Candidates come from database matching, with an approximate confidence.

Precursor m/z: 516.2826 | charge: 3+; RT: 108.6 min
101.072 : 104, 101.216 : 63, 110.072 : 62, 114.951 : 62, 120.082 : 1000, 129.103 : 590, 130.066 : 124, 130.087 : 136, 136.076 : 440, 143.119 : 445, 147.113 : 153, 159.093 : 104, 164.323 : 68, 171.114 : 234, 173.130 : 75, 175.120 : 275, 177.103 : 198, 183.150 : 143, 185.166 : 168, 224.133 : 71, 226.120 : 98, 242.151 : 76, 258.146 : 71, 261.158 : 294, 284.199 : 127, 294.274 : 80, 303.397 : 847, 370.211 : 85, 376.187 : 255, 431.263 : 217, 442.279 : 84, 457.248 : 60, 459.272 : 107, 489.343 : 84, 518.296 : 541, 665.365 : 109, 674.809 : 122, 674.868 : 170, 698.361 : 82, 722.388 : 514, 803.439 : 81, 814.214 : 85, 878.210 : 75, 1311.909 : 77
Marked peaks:
| m/z | ion |
|---|---|
| 147.113 | y1 |
| 261.158 | y2 |
| 431.263 | y4 |
| 518.296 | y5 |
| 665.365 | y6 |
| 722.388 | y7 |
| 171.114 | b2 |
| 284.199 | b3 |
| 129.103 | y1-H2O |
| 130.087 | y1-NH3 |
| 143.119 | a2 |
| 242.151 | int(IQ) |
| 258.146 | int(SGL) |
| 370.211 | int(IQQ) |
| 101.072 | immonium Q |
| 120.082 | immonium F |
Top hit: GIIQQDGLGFSGLNK - 99%
Mods: none; Chemical formula: C68H111N19O22; Calculated monoisotopic mass: 1545.8151 Da; Precursor mass error: +7.0 ppm; Backbone bonds with an ion: 8 of 14; Order not shown by the fragments: G1-I2, Q4-L8, G12-L13

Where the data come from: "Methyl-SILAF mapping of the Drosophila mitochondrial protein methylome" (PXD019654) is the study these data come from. The sample comes from Drosophila melanogaster. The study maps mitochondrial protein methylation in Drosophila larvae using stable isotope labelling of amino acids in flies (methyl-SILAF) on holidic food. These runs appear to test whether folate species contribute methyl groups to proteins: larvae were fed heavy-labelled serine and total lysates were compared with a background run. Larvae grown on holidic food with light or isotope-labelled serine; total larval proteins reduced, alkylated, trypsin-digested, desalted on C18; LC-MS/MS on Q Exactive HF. The protease used was trypsin. Fragmentation = HCD.